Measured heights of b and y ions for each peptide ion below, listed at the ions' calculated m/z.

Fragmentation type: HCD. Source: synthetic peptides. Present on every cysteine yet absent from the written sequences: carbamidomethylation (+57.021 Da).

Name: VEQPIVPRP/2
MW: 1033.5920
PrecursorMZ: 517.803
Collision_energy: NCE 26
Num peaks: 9
229.118 23 b2
339.719 13 y6^2
357.177 20 b3
369.224 23 y3
403.748 6 y7^2
468.293 8 y4
581.377 6 y5
678.430 100 y6
806.488 13 y7

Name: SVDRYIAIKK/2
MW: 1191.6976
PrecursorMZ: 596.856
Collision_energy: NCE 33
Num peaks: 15
147.113 37 y1
187.108 4 b2
275.208 35 y2
367.695 1 b6^2
388.292 3 y3
403.214 1 b7^2
446.292 4 y7^2
458.236 9 b4
459.329 5 y4
621.299 9 b5
734.383 19 b6
805.420 100 b7
918.504 90 b8
1006.604 3 y8
1046.599 53 b9

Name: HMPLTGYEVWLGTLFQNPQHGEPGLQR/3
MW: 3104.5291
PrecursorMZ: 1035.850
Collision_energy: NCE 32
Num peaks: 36
175.119 9 y1
269.107 100 b2
303.178 3 y2
447.233 3 y8^2
559.789 11 y10^2
570.336 42 y5
580.291 2 b5
616.810 3 y11^2
637.313 3 b6
664.329 3 b11^2
692.840 3 b12^2
699.378 3 y6
743.363 3 b13^2
756.400 25 y7
800.376 4 b7
861.440 3 y15^2
889.950 8 y16^2
893.459 14 y8
929.419 5 b8
946.492 17 y17^2
1021.517 3 y9
1028.487 8 b9
1039.532 8 y18^2
1089.066 4 y19^2
1118.570 40 y10
1153.587 4 y20^2
1214.566 7 b10
1232.613 13 y11
1263.630 5 y22^2
1360.672 9 y12
1402.187 4 b25^2
1419.222 37 y25^2
1485.719 4 b13
1507.740 12 y13
1721.872 3 y15
1778.893 13 y16

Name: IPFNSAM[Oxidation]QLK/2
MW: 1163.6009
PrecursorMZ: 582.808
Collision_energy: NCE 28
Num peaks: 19
147.113 4 y1
211.144 7 b2
260.197 2 y2
358.213 2 b3
388.255 1 y3
472.255 2 b4
477.739 2 y8^2
526.266 100 y9^2
535.291 2 y4
559.287 1 b5
606.328 3 y5
630.325 1 b6
693.360 8 y6
777.360 1 b7
807.403 22 y7
905.419 4 b8
954.471 24 y8
1018.503 1 b9
1051.524 10 y9

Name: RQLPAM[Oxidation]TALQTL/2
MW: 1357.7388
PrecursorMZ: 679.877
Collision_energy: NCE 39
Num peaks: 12
132.102 92 y1
233.150 79 y2
357.192 66 b6^2
398.251 100 b3
407.716 40 b7^2
443.234 14 b8^2
566.341 79 b5
713.376 41 b6
814.424 29 b7
885.461 99 b8
998.545 38 b9
1126.604 16 b10

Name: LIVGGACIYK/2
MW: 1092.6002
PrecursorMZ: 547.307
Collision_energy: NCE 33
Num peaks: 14
147.113 3 y1
227.175 42 b2
310.176 9 y2
326.244 1 b3
356.178 1 y6^2
423.260 6 y3
434.223 1 y8^2
583.291 6 y4
654.328 3 y5
671.354 1 b7
711.349 12 y6
768.371 64 y7
867.439 100 y8
980.523 6 y9

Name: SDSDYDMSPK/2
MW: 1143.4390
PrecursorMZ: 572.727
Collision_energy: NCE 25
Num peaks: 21
147.113 4 y1
203.066 87 b2
244.166 23 y2
290.098 11 b3
331.198 22 y3
370.668 1 y6^2
405.125 10 b4
428.181 1 y7^2
462.238 13 y4
471.697 9 y8^2
529.211 2 y9^2
568.189 4 b5
577.265 31 y5
683.216 3 b6
740.328 45 y6
814.256 3 b7
855.355 30 y7
901.288 2 b8
942.387 100 y8
998.341 1 b9
1057.414 7 y9

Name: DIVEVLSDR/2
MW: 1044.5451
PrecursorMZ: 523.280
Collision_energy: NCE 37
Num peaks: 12
175.119 35 y1
229.118 100 b2
245.635 1 y4^2
290.146 4 y2
328.187 22 b3
377.178 24 y3
457.229 8 b4
490.262 46 y4
556.298 1 b5
589.330 72 y5
718.373 89 y6
817.441 82 y7